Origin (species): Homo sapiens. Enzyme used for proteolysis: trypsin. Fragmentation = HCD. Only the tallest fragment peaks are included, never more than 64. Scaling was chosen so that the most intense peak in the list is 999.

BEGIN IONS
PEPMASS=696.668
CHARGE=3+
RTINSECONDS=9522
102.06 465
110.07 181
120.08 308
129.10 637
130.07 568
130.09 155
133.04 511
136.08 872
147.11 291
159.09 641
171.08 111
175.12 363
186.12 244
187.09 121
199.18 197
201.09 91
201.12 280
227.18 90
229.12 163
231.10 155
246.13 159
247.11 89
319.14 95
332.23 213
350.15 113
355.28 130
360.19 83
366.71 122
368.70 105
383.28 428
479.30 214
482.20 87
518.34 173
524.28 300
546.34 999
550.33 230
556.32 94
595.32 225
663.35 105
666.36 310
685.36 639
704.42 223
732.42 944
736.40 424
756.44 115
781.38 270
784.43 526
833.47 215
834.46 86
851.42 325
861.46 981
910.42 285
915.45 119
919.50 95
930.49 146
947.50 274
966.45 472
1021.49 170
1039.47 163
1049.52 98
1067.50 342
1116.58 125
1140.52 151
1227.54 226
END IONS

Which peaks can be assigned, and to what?
102.06 [imm(E)]; 120.08 [imm(F)]; 129.10 [y1-H2O+]; 130.09 [y1-NH3+]; 133.04 [imm(C(cam))]; 136.08 [imm(Y)]; 147.11 [y1+]; 159.09 [imm(W)]; 186.12 [internal GK]; 199.18 [internal LI-CO]; 201.09 [internal EA]; 227.18 [internal LI]; 332.23 [y3+]; 350.15 [internal YW]; 355.28 [a3+]; 360.19 [y7-NH3++]; 366.71 [b5++]; 368.70 [y7++]; 383.28 [b3+]; 479.30 [y4+]; 518.34 [a4+]; 546.34 [b4+]; 550.33 [y5+]; 704.42 [a5+]; 732.42 [b5+]; 736.40 [y7+]; 833.47 [a6+]; 851.42 [y8+]; 861.46 [b6+]; 966.45 [y9+]; 1021.49 [b7+]; 1067.50 [y10+]; 1227.54 [y11+]

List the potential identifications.
RLIYWEC(cam)TDDGEAFGKK
Confidence: 99%
Probable co-eluting peptide: RGAISAEVYTEEDAASYVR (3+), giving 175.12 [y1+]; 524.28 [y4+]; 556.32 [b6+]; 666.36 [y6+]; 685.36 [b7+]; 781.38 [y7+]; 784.43 [b8+]; 910.42 [y8+]; 947.50 [b9+]; 1039.47 [y9+]; 1140.52 [y10+]